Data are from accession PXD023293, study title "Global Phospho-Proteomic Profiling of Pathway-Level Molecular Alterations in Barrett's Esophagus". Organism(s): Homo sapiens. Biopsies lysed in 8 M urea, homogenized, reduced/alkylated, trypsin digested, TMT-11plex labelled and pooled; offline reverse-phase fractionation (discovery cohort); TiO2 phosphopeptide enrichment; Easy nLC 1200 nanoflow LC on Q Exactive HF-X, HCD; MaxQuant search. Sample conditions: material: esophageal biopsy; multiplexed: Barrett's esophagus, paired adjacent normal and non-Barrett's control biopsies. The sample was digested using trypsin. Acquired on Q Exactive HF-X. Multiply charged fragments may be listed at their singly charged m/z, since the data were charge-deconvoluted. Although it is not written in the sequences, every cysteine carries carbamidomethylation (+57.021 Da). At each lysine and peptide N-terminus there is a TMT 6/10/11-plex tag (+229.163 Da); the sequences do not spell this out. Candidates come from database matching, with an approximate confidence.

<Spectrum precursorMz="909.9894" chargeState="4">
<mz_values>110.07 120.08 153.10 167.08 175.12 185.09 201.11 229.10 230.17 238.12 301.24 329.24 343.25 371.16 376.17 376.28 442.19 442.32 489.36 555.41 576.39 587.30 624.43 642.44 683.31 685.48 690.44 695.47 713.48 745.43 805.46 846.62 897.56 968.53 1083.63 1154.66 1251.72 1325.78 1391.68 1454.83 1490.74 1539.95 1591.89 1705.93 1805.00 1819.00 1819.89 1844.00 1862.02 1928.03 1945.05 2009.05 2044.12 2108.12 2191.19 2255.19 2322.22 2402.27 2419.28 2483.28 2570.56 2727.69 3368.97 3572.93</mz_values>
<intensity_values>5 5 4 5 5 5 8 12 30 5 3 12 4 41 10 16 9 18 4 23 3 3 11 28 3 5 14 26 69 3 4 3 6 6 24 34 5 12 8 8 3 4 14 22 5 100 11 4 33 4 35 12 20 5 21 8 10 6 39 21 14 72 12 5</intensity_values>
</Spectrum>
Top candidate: VIISAPSADAPMFVM[+15.9949]GVNHEKYDNSLK [95%]
Formula: C154[13C]12H265N36[15N]3O47S2 | Precursor mass error: -0.4 ppm | Explained intensity: 73% | Bonds covered: 24 of 26 | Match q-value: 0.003 | Organism: Homo sapiens
Fragment ions: 376.28 y1 | 489.36 y2 | 576.39 y3 | 690.44 y4 | 805.46 y5 | 968.53 y6 | 1325.78 y7 | 1454.83 y8 | 1591.89 y9 | 1705.93 y10 | 1805.00 y11 | 1862.02 y12 | 2009.05 y13 | 2108.12 y14 | 2255.19 y15 | 2483.28 y17 | 329.24 b1 | 442.32 b2 | 555.41 b3 | 642.44 b4 | 713.48 b5 | 897.56 b7 | 1083.63 b9 | 1154.66 b10 | 1251.72 b11 | 1844.00 y12-H2O | 1945.05 y13-CH4SO | 2044.12 y14-CH4SO | 2191.19 y15-CH4SO | 2322.22 y16-CH4SO | 2419.28 y17-CH4SO | 624.43 b4-H2O | 695.47 b5-H2O | 301.24 a1 | 685.48 a5 | 167.08 int PS-H2O | 185.09 int PS | 201.11 int PM-CO | 229.10 int PM | 371.16 int PSAD | 376.17 int PMF | 442.19 int PSADA | 110.07 Imm-H | 120.08 Imm-F | 230.17 cleaved tag